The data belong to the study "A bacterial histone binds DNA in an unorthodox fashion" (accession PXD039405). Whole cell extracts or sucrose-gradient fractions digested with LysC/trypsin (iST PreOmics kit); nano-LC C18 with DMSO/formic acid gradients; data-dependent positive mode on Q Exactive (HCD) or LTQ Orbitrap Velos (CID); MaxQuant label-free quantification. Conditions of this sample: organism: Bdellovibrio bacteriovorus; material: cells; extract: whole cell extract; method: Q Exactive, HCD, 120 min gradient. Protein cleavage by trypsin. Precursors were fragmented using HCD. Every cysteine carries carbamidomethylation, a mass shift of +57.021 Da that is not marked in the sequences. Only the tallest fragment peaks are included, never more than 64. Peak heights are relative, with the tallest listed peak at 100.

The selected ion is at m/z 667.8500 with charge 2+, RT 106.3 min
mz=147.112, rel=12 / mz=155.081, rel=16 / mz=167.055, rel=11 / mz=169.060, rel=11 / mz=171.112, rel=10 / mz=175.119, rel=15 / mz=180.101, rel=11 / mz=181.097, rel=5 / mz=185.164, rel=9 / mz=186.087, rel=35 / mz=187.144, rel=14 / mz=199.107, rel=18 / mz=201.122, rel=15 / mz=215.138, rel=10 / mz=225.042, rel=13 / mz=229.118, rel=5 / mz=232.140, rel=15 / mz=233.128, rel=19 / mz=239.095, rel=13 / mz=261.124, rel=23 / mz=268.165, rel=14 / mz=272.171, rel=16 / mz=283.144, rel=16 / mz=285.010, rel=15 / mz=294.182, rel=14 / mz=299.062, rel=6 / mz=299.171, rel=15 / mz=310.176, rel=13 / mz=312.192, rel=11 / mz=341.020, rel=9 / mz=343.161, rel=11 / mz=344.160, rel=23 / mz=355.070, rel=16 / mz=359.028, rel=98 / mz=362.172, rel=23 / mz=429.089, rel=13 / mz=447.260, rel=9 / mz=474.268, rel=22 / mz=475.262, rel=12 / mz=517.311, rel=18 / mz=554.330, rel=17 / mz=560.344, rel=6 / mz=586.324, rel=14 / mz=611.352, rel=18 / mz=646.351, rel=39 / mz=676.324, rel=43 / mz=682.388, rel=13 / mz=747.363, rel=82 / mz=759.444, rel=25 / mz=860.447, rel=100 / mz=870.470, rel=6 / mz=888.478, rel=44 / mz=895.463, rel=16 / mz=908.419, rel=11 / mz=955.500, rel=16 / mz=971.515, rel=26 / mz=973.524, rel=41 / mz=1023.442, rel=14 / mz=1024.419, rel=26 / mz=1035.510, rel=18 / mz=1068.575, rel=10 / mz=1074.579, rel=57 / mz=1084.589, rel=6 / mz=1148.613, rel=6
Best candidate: YPTILASDLEGR (confidence 99%)
Modified residues: none | Formula: C59H95N15O20 | Calculated mass: 1333.6878 Da | Precursor mass error: -1.7 ppm | Explained intensity: 40% | Bonds covered: 9 of 11 | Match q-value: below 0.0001 | Protein match: Porin (B9G79_15525, A0A1Z3NBM3) | Protein positions: 191-202 | Neutral mass: 1333.685 Da | Residues whose order the peaks leave open: S7-D8, L9-E10
Ion assignments: 175.119 = y1, 232.140 = y2, 474.268 = y4, 676.324 = y6, 747.363 = y7, 860.447 = y8, 973.524 = y9, 1074.579 = y10, 586.324 = y11++, 261.124 = b2, 362.172 = b3, 475.262 = b4, 344.160 = b3-H2O, 233.128 = a2, 447.260 = a4, 294.182 = internal PTI-H2O, 312.192 = internal PTI